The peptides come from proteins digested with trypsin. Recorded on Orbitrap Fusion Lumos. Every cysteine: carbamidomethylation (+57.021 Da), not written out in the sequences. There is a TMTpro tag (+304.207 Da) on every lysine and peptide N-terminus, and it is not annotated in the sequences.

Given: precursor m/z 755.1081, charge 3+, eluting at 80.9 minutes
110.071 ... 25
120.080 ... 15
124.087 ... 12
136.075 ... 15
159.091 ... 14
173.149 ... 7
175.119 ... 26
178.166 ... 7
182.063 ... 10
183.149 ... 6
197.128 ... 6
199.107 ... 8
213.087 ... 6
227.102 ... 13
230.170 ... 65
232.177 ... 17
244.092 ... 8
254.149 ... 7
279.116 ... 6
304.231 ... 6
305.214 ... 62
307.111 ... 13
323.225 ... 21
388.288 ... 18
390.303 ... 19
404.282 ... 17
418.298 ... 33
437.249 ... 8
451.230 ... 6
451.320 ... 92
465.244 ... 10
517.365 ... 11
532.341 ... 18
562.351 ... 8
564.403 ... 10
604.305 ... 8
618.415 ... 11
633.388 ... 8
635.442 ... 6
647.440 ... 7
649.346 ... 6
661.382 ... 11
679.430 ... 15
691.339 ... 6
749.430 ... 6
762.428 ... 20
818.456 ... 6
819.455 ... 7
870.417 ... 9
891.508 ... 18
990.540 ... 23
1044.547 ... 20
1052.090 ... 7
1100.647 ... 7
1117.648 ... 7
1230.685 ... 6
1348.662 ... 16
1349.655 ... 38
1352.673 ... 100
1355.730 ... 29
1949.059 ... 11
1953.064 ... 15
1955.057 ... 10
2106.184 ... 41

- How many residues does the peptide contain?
  Number of residues: 11.

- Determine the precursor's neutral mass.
  The value is 2262.302 Da, the product of (m/z − 1.00728) and 3.

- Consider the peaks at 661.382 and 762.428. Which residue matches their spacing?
  They sit 101.046 apart, and that matches threonine (T) (residue mass 101.048).

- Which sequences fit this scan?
  1. LNETLDENFKK	99%

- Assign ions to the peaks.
  451.320 is y1 +K; 418.298 is b1 +L; 532.341 is b2 +N; 661.382 is b3 +E; 762.428 is b4 +T; 990.540 is b6 +LD; 390.303 is a1; 633.388 is a3; 749.430 is p-NH3+++; 120.080 is imm. F; 305.214 is tag ion

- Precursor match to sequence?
  m/z calculated: 755.1087. Resulting error: -0.7 ppm.